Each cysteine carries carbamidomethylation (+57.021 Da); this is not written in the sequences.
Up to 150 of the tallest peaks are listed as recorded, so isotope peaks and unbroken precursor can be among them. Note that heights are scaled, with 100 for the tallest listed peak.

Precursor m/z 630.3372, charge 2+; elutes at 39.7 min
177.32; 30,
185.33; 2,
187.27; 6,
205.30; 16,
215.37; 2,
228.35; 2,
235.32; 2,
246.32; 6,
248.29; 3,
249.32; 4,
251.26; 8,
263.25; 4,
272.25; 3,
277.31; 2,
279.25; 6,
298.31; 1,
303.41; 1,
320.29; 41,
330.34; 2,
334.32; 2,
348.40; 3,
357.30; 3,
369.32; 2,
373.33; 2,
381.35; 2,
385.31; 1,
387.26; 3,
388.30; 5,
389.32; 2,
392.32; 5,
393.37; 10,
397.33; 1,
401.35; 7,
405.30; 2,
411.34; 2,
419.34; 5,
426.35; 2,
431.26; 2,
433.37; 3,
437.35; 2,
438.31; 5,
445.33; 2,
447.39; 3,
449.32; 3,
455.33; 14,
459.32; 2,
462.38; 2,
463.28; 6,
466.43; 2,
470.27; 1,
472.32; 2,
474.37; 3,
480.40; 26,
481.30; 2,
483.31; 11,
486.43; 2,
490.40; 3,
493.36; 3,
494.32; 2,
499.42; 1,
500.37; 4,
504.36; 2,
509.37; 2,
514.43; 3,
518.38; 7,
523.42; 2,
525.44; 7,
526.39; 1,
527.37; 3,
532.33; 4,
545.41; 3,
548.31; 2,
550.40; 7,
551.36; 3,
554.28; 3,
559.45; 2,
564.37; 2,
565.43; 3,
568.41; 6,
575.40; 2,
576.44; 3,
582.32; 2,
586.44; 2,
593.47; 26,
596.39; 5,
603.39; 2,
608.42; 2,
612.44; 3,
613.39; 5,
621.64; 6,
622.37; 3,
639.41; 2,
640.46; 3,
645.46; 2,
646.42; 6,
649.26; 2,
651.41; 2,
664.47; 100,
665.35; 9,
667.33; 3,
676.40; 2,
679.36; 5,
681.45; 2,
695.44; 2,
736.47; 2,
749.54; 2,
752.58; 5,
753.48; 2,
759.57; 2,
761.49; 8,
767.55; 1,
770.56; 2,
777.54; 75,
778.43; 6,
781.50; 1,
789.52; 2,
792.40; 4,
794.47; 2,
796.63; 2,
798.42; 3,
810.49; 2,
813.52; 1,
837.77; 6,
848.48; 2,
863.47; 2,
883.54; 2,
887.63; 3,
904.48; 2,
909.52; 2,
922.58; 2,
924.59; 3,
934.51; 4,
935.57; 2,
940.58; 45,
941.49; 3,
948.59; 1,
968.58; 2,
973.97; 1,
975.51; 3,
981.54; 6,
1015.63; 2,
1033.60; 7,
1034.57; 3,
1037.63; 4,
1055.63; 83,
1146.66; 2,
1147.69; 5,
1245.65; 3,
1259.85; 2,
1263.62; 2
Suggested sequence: GFDFISLSFVK
Probability correct: 90%
Mods: none; Formula: C62H90N12O16; Monoisotopic mass: 1258.6598 Da; Precursor error: +0.1 ppm; Intensity explained: 35%; Neutral mass: 1258.660 Da
Fragment ions: y2 (246.32) | y3 (393.37) | y4 (480.40) | y5 (593.47) | y8 (940.58) | y9 (1055.63) | b2 (205.30) | b3 (320.29) | b6 (667.33) | y5-NH3 (576.44) | y9-H2O (1037.63) | b2-H2O (187.27) | b4-H2O (449.32) | a2 (177.32) | y4 iso1 (481.30) | y8 iso1 (941.49)

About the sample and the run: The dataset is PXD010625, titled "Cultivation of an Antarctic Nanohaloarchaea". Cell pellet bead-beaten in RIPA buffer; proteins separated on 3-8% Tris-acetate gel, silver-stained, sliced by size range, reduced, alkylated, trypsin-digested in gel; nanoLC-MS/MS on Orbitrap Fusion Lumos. Conditions of this sample: run type: fraction series; organism: Candidatus Nanohaloarchaeum antarcticus with Halorubrum lacusprofundi (enrichment co-culture); material: cells (whole cell protein extract); extract: SDS-PAGE gel slice, in-gel trypsin digest; fraction: gel slice 52-95 kDa. Enzymatic digestion was performed using trypsin. The data come from Orbitrap Fusion Lumos. Fragment m/z values are accurate only to about 0.5.